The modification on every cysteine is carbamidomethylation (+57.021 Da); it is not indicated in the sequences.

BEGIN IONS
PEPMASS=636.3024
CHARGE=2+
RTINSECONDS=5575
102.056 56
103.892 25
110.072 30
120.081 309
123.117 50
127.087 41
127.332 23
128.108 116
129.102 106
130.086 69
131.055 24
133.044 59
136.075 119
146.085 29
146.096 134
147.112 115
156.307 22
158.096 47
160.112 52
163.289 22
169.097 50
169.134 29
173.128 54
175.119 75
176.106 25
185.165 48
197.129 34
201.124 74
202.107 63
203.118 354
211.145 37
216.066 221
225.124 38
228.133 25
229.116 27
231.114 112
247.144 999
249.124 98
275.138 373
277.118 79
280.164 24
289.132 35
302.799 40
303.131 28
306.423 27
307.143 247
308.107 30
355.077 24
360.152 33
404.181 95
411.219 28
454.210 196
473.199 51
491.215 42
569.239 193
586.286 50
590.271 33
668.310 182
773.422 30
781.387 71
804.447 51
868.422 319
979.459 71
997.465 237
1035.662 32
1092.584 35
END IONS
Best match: (+26)-TFESLVDFCK
Match confidence: fair
Labelled peaks: imm. E (102.056), imm. F (120.081), y1-H2O+ (129.102), y1-NH3+ (130.086), imm. C(cam) (133.044), y1+ (147.112), int(SL-CO) (173.128), int(SL) (201.124), a2+ (247.144), int(FE-CO) (249.124), b2+ (275.138), int(FE) (277.118), y2-H2O+ (289.132), y2+ (307.143), int(FC) (308.107), b3+ (404.181), y3+ (454.210), b4-H2O+ (473.199), b4+ (491.215), y4+ (569.239), b5-H2O+ (586.286), y5+ (668.310), y6+ (781.387), y7+ (868.422), y8-H2O+ (979.459), y8+ (997.465)

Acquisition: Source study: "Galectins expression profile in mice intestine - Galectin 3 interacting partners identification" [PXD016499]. The sample was sourced from Mus musculus. Sample details: strain: C57BL/6; material: jejunum enterocytes. Digestion protease: trypsin. The spectra were recorded with HCD fragmentation.